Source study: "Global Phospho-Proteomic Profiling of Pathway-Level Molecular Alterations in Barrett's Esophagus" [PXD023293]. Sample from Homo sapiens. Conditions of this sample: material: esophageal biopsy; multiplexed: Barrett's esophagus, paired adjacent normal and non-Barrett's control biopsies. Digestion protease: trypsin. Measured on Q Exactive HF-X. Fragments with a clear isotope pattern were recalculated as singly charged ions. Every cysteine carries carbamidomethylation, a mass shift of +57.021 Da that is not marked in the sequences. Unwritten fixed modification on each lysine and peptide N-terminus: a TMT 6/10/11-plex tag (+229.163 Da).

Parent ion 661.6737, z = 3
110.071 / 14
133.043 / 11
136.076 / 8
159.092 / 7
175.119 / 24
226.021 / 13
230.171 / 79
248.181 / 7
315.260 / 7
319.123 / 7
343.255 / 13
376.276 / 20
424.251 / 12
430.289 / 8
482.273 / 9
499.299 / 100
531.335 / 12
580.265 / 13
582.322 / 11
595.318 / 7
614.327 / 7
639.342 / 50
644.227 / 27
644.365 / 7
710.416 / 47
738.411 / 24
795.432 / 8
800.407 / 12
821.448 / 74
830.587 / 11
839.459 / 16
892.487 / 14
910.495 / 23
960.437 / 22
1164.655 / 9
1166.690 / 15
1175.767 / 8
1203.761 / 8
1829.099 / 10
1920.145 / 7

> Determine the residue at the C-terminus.
R, arginine.

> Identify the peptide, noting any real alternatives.
* GHTGGVTALCWDPVQR, 99%

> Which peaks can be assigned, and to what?
- y1, 175.119
- y4, 499.299
- y5, 614.327
- y6, 800.407
- y7, 960.437
- b2, 424.251
- b4, 582.322
- b5, 639.342
- b6, 738.411
- b7, 839.459
- b8, 910.495
- y4-NH3, 482.273
- b7-H2O, 821.448
- b8-H2O, 892.487
- a6, 710.416
- Imm-H, 110.071
- Imm-C(cam), 133.043
- Imm-W, 159.092
- intact tag, 230.171